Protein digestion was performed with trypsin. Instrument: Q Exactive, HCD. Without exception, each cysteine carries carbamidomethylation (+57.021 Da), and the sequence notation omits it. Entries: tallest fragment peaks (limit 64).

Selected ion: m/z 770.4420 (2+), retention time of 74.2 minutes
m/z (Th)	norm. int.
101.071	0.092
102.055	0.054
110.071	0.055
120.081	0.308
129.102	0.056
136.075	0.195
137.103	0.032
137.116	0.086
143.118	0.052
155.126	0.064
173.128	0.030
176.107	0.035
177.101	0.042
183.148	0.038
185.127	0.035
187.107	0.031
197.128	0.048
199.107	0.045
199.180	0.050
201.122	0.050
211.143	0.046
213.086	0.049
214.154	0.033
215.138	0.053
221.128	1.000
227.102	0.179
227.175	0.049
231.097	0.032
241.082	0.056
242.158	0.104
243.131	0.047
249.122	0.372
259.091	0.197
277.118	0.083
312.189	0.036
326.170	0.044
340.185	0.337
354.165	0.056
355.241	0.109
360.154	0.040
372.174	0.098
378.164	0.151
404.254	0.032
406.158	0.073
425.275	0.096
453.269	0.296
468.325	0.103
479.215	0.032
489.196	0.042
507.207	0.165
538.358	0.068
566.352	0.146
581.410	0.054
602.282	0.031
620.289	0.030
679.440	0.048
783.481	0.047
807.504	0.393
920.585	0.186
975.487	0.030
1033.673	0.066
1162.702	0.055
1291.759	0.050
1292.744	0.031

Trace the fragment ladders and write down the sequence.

The neutral mass is 1538.869 Da for the 2+ precursor at m/z 770.4420.

y series, C-terminal residue first, counted from water plus a proton (19.018):
y1 155.126: +136.108 = K(+8.01)
y2 242.158: +87.032 = S
y3 355.241: +113.083 = L/I
y4 468.325: +113.084 = L/I
y5 581.410: +113.085 = L/I
y7 807.504: +226.094 = a gap (could be E + P, in either order)
y8 920.585: +113.081 = L/I
y9 1033.673: +113.088 = L/I
y11 1291.759: +258.086 = perhaps E + E
MH+ - last y ion: 248.12 = a gap (could be F + T, in either order)

We read the b series from the N-terminus, starting from a proton (1.007):
b2 249.122: +248.115 = a gap (could be F + T, in either order)
b3 378.164: +129.042 = E
b4 507.207: +129.043 = E
b5 620.289: +113.082 = L/I

So far the sequence reads [248.115 Da]EELL[226.094 Da]LLLSK[+8.0142], with masses in place of the unread parts. L is written for L/I.

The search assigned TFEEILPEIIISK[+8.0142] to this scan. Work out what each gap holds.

248.115 Da is TF, whose residues add up to 248.116.
226.094 Da is PE, whose residues add up to 226.095.
Its calculated mass is 1538.869 Da, and the precursor gives 1538.869.

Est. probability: 0.99
Fragment matches:
102.055 imm. E
120.081 imm. F
137.116 y1-H2O
155.126 y1
173.128 internal IS-CO
183.148 internal LP-CO
199.107 internal PE-CO
199.180 internal IL-CO
201.122 internal IS
211.143 internal LP
215.138 internal EI-CO
221.128 a2
227.102 internal PE
227.175 internal IL
231.097 internal EE-CO
241.082 internal EE-H2O
242.158 y2
243.131 internal EI
249.122 b2
259.091 internal EE
277.118 internal FE
340.185 internal LPE
354.165 internal EEI-H2O
355.241 y3
360.154 b3-H2O
372.174 internal EEI
378.164 b3
404.254 y7^2
406.158 internal FEE
453.269 internal EILP
468.325 y4
479.215 a4
489.196 b4-H2O
507.207 b4
566.352 internal PEIII
581.410 y5
602.282 b5-H2O
620.289 b5
807.504 y7
920.585 y8
1033.673 y9
1291.759 y11